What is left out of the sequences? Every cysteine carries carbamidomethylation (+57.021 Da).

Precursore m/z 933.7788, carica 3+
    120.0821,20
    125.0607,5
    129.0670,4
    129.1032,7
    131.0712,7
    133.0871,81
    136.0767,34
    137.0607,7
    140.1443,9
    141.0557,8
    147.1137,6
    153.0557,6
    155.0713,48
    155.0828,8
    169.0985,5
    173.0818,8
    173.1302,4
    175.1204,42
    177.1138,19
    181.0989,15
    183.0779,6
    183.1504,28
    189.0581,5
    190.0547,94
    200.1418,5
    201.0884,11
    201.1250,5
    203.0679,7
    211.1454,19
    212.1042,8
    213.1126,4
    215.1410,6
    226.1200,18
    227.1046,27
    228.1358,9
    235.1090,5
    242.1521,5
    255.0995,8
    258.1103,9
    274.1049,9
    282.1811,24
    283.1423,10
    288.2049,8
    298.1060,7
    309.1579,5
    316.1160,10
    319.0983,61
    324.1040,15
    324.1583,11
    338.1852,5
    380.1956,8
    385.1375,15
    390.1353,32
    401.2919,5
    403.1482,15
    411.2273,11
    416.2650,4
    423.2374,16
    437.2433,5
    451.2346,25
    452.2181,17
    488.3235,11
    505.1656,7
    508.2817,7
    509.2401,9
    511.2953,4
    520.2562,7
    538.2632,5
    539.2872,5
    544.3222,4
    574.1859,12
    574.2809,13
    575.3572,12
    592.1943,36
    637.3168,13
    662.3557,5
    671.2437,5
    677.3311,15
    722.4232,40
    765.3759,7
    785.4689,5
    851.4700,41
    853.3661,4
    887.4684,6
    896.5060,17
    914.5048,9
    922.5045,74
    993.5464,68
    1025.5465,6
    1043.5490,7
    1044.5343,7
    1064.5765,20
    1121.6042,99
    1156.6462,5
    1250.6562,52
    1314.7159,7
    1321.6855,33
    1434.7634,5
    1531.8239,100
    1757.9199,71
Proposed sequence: (+42.01)-M(+15.99)EADSPAGPGAPEPLAEGAAAEFSSLLR (0.99)
Chemical formula: C120H187N31O44S
Precursor mass error: +2.7 ppm
Cleavages seen: 21 of 27
Protein: Solute carrier family 35 member F2 (SLC35F2, Q8IXU6)
Species: Homo sapiens
Precursor neutral mass: 2798.315 Da
Order taken from the database: P6-A11, P12-E13
Assigned peaks: {"175.1204": "y1", "288.2049": "y2", "401.2919": "y3", "488.3235": "y4", "575.3572": "y5", "722.4232": "y6", "851.4700": "y7", "922.5045": "y8", "993.5464": "y9", "1064.5765": "y10", "1121.6042": "y11", "1250.6562": "y12", "1321.6855": "y13", "1434.7634": "y14", "1531.8239": "y15", "1757.9199": "y17", "190.0547": "b1", "319.0983": "b2", "390.1353": "b3", "505.1656": "b4", "592.1943": "b5", "255.0995": "b2-CH4SO", "574.1859": "b5-H2O", "671.2437": "b6-H2O", "129.0670": "int(AG)", "155.0828": "int(GP)", "169.0985": "int(PA)", "173.1302": "int(SL-CO)", "183.0779": "int(EA-H2O)", "183.1504": "int(PL-CO)", "201.0884": "int(EA)", "201.1250": "int(SL)", "203.0679": "int(DS)", "211.1454": "int(PL)", "212.1042": "int(GPG)", "226.1200": "int(PAG)", "227.1046": "int(PE)", "235.1090": "int(FS)", "258.1103": "int(AEG)", "274.1049": "int(ADS)", "282.1811": "int(PLA)", "283.1423": "int(AGPG)", "298.1060": "int(EAD-H2O)", "316.1160": "int(EAD)", "324.1583": "int(PEP)", "380.1956": "int(PAGPG)", "403.1482": "int(EADS)", "411.2273": "int(EPLA)", "437.2433": "int(PEPL)", "451.2346": "int(PAGPGA)", "452.2181": "int(PGAPE)", "508.2817": "int(PEPLA)", "539.2872": "int(PLAEGA)", "120.0821": "immonium F"}

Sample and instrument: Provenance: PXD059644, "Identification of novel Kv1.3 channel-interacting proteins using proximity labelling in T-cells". The sample was taken from Homo sapiens. The sample: strain: Jurkat clone E6-1; material: cells; medium: RPMI-1640 with 10% FBS. Digest: trypsin. The instrument was Q Exactive. These are deconvoluted peaks, so an ion of higher charge, the precursor included, can appear at its 1+ m/z.